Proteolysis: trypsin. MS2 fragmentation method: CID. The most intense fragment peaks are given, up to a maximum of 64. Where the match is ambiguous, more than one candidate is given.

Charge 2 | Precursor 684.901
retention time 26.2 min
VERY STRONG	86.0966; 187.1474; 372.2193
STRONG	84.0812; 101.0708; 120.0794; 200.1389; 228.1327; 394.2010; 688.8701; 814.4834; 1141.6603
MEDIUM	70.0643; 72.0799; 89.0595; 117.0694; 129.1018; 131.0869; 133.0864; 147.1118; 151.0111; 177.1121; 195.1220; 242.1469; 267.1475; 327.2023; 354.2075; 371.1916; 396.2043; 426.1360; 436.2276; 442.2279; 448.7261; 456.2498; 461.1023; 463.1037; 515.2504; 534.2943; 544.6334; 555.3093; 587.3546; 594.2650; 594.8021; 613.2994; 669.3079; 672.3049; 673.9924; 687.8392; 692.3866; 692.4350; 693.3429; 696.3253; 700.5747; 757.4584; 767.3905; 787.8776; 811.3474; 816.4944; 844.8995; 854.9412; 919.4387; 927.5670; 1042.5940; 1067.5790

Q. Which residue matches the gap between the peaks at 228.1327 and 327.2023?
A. Difference 99.0696, in line with valine (V) (residue mass 99.0684).

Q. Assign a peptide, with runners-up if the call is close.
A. NIVDLGGLPIMVK
Reliability: 99%
Other contenders: none

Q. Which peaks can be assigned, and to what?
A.
Imm-L/I	86.0966
b2	228.1327
a2	200.1389
y11	1141.6603
Imm-K-NH3	84.0812
y8	814.4834
Imm-P	70.0643
b3	327.2023
y5	587.3546
y10	1042.5940
b4	442.2279
b5	555.3093
Imm-V	72.0799
y9	927.5670
y1	147.1118
y7	757.4584
y1-H2O	129.1018

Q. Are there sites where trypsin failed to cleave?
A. None present.

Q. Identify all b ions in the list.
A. b2, b3, b4 and b5.

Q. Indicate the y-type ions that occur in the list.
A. y1, y5, y7, y8, y9, y10 and y11.

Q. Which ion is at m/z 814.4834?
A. m/z 814.4834 is identified as y8, representing the last 8 residues (GGLPIMVK), charge 1+.